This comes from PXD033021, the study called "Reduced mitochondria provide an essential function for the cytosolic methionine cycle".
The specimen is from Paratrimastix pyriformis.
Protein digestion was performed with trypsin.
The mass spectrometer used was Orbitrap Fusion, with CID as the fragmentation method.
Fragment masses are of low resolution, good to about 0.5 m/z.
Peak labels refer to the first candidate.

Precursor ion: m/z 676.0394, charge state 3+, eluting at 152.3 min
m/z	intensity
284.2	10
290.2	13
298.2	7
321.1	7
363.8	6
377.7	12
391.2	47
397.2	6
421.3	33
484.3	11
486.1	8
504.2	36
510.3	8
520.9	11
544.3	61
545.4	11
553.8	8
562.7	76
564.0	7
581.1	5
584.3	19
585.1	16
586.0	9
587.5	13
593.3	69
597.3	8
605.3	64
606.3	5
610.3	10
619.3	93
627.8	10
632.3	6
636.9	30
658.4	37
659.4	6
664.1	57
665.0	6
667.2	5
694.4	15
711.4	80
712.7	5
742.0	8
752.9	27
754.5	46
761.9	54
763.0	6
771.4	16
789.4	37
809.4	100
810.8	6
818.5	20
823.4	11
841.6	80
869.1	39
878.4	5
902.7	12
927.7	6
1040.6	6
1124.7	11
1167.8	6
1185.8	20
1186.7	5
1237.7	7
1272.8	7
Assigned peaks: 290.2 y2, 391.2 y3, 504.2 y4, 605.3 y5, 789.4 y7, 902.7 y8, 1185.8 y11, 593.3 y11^2, 1272.8 y12, 636.9 y12^2, 742.0 y14^2, 544.3 b3, 754.5 b5, 377.7 b5^2, 1124.7 b9, 562.7 b9^2, 1237.7 b10, 619.3 b10^2, 711.4 b12^2, 761.9 b13^2, 818.5 b14^2, 869.1 b15^2, 486.1 y4-H2O, 587.5 y5-H2O, 771.4 y7-H2O, 627.8 y12-H2O^2, 823.4 b6-H2O, 553.8 b9-H2O^2, 610.3 b10-H2O^2, 752.9 b13-H2O^2, 809.4 b14-H2O^2, 841.6 b6 or y16^2, 545.4 b3 13C, 606.3 y5 13C, 1186.7 y11 13C
Interpretation: [TMT6plex]-DAQPLSPDALIATLTDR
Certainty: 99%
Calculated mass: 2025.0945 Da | Precursor mass error: +0.9 ppm | Matched intensity: 77% | Backbone bonds with an ion: 9 of 16 | Protein: HECT E3 ubiquitin ligase (PAPYR_1323, A0ABQ8UTH5) | Position in protein: 1532-1548 | Order taken from the database: D1-Q3, P4-L5, P7-A9, I11-A12, D16-R17